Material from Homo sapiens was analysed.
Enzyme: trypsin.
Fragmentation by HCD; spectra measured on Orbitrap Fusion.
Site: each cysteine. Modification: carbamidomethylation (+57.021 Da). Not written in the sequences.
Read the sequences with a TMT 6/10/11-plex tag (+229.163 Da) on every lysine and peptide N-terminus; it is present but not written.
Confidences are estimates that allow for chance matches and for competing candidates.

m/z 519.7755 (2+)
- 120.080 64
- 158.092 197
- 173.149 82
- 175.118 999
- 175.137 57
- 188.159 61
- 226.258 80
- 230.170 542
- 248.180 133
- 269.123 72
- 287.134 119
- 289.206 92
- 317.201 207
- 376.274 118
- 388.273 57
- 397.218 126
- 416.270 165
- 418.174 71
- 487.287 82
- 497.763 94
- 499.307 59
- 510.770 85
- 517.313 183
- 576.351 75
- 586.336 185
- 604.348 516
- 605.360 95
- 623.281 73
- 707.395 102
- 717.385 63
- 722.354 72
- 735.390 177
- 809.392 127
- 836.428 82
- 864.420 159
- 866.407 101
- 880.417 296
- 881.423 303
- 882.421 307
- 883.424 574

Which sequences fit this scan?
SVTSMER
Confidence in the match: 99%

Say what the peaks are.
y1-NH3 158.092 | y1 175.118 | tag ion 230.170 | y2-NH3 287.134 | a1 289.206 | b1 317.201 | a2 388.273 | b2 416.270 | y3-NH3 418.174 | b3-H2O 499.307 | prec-H2O++ 510.770 | b3 517.313 | a4 576.351 | b4-H2O 586.336 | b4 604.348 | y5 623.281 | a5 707.395 | b5-H2O 717.385 | y6 722.354 | b5 735.390 | b6 864.420